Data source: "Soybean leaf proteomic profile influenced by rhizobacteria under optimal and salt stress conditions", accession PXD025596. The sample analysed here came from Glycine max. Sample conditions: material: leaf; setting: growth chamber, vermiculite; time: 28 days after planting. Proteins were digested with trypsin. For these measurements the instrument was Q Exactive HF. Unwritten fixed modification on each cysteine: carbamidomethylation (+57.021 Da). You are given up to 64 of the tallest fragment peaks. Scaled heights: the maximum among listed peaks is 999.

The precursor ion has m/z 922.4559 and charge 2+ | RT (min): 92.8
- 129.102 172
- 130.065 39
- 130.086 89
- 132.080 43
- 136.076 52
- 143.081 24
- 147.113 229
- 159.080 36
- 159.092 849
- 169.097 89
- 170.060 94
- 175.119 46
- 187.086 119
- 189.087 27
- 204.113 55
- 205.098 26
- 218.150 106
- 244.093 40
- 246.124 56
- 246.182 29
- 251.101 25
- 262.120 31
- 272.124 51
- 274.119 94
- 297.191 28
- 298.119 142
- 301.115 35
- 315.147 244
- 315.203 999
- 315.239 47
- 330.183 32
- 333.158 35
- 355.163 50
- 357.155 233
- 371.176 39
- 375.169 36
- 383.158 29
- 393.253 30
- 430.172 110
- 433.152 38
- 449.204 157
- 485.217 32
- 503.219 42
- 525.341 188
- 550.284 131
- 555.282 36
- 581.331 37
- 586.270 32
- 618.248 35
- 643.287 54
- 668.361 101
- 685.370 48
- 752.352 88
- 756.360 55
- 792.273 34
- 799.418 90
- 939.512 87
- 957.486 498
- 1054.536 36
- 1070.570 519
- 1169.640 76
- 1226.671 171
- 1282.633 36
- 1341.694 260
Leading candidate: TSWQDGVLGTNCPIPAK
Assignment confidence: high, 99%
Other contenders: none
PTMs: only the fixed ones | Elemental formula: C80H126N22O26S | Calculated monoisotopic mass: 1842.8934 Da | Explained intensity: 75% | Bond coverage: 13 of 16 | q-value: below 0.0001 | Source protein: Monocopper oxidase-like protein SKU5 (LOC100788318, I1K0L3) | Residues: 98-114 | Residues whose order the peaks leave open: T1-S2, G9-T10, P13-I14
Fragment annotation: y(3) 315.20, immonium W 159.09, y(10) 1070.57, y(9) 957.49, y(13) 1341.69, internal WQ 315.15, b(3)-H2O 357.16, y(1) 147.11, y(5) 525.34, y(1)-H2O 129.10, y(12) 1226.67, internal WQD 430.17, y(2) 218.15, internal SW 274.12, y(7) 799.42, y(1)-NH3 130.09, internal PA 169.10, y(11) 1169.64, internal SW-CO 246.12, internal DGV 272.12, y(6) 685.37, b(4) 503.22, internal QD 244.09, internal CPI 371.18, internal GTNC 433.15, b(3) 375.17, internal QDG 301.12, b(5) 618.25, b(4)-H2O 485.22, y(3)-H2O 297.19, b(2) 189.09